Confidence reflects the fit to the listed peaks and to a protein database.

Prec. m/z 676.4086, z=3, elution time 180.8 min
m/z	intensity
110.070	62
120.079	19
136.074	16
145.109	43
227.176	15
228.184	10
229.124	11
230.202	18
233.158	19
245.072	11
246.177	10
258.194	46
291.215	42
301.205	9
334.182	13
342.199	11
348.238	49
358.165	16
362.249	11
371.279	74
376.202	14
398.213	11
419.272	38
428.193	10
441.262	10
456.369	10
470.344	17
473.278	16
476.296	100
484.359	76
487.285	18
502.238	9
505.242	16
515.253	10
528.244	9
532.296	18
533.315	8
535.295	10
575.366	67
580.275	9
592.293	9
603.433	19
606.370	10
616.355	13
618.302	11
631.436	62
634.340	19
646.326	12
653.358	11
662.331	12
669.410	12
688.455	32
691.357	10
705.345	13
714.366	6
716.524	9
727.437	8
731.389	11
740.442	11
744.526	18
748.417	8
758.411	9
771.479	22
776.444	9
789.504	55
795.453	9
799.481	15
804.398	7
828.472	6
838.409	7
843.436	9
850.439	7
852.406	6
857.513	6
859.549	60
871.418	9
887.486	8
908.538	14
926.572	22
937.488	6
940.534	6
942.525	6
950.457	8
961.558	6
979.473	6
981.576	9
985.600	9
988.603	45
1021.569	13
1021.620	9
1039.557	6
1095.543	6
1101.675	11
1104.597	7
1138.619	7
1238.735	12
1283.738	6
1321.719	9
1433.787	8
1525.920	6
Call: [iTRAQ4plex]-IILFIDEIHTLVGAGK[iTRAQ4plex] (99%)
Formula: C90[13C]6H159N21[15N]2O24 | Precursor error: -1.5 ppm | Cleavages seen: 15 of 15 | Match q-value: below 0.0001 | Source protein: Chaperone protein ClpB (clpB, A0A2W1KKW6) | Neutral mass: 2026.204 Da
Peaks accounted for: Imm-H (110.07), Imm-F (120.08), intact tag (145.11), IL internal (227.18), a1 (230.20), b1 (258.19), y1 (291.22), y2 (348.24), IDE internal (358.17), b2 (371.28), y3 (419.27), a3 (456.37), y4 (476.30), b3 (484.36), y5 (575.37), b4 (631.44), y6 (688.46), a5 (716.52), b5 (744.53), y7-H2O (771.48), y7 (789.50), b6 (859.55), y8-H2O (908.54), y8 (926.57), b7 (988.60), y9-H2O (1021.62), b8 (1101.68), b9 (1238.74), y11 (1283.74)

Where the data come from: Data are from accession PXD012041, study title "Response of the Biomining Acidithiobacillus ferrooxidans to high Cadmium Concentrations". Source organism: Acidithiobacillus ferrooxidans ATCC 53993. Experimental condition: strain: ATCC 53993; material: cells; itraq mix: control (114), adapted to 100 mM CdSO4 (115), 60 min shock in 75 mM CdSO4 (116). Proteins were digested with trypsin. MS used: TripleTOF 5600.